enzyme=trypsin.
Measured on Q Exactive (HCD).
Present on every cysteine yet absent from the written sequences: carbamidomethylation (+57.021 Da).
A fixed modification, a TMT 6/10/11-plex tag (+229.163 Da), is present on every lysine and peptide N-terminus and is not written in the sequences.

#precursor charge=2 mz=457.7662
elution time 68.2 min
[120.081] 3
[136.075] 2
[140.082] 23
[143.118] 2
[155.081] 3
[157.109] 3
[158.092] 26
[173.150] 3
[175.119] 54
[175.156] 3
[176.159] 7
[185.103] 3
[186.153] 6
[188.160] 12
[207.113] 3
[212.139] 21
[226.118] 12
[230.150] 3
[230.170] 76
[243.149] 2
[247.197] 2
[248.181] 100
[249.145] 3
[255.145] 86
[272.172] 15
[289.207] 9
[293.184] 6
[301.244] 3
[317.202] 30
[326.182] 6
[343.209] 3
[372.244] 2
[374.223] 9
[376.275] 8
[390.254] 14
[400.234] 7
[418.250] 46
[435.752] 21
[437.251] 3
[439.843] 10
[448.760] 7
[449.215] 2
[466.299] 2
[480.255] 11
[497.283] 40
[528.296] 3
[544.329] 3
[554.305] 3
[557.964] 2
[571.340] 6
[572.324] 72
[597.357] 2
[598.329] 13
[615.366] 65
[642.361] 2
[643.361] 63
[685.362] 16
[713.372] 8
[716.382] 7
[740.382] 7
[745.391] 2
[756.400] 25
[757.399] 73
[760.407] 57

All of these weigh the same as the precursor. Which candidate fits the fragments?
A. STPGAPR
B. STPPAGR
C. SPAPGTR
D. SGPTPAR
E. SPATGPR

The answer is A, STPGAPR. Looking at matched b and y ions, we get 11 for A, 7 for B, 3 for C, 6 for D and 5 for E.

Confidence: confident, 99%
Fragment assignments: 155.081 int(PG) | 157.109 y1-H2O | 158.092 y1-NH3 | 175.119 y1 | 226.118 int(PGA) | 230.170 intact tag | 249.145 y5(2+) | 255.145 y2-NH3 | 272.172 y2 | 289.207 a1 | 317.202 b1 | 326.182 y3-NH3 | 343.209 y3 | 390.254 a2 | 400.234 y4 | 418.250 b2 | 448.760 parent-H2O(2+) | 480.255 y5-NH3 | 497.283 y5 | 544.329 a4 | 572.324 b4 | 598.329 y6 | 615.366 a5 | 643.361 b5